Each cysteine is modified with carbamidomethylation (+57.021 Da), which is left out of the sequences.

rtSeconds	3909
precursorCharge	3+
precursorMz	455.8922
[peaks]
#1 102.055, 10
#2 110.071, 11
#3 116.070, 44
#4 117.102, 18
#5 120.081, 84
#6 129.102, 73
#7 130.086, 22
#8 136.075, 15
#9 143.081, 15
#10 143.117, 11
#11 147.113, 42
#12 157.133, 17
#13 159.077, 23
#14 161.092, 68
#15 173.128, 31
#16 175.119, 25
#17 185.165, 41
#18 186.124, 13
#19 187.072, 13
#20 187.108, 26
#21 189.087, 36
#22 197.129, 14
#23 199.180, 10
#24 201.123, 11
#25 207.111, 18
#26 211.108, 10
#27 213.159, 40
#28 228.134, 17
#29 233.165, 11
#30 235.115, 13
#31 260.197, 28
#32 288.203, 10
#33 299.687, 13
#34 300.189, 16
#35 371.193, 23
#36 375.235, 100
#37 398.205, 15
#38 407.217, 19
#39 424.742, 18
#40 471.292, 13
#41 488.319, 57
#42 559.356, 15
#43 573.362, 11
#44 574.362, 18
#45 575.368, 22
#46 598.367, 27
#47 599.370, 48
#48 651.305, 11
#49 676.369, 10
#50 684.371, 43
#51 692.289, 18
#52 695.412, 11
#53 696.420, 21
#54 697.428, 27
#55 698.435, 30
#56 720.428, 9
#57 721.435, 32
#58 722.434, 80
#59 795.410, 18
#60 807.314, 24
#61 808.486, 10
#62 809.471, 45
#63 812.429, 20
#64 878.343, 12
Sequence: DAKDFDDALSIR [high, 99%]
Molecular formula: C58H92N16O22
Calculated mass: 1364.6572 Da
Mass error: -1.8 ppm
Bond coverage: 7 of 11
Observed mass: 1364.655 Da
Residues whose order the peaks leave open: D1-A2, K3-D6
Fragment matches:
y1 175.119
y2 288.203
y3 375.235
y4 488.319
y5 559.356
b2 187.072
b6 692.289
b7 807.314
y4-NH3 471.292
a2 159.077
imm. F 120.081

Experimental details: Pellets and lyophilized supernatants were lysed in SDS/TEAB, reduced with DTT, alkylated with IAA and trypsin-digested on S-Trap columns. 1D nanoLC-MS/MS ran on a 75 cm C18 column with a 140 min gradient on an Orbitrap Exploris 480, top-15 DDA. Peptides were produced with trypsin as the protease. Instrument: Orbitrap Exploris 480 (fragmentation by HCD).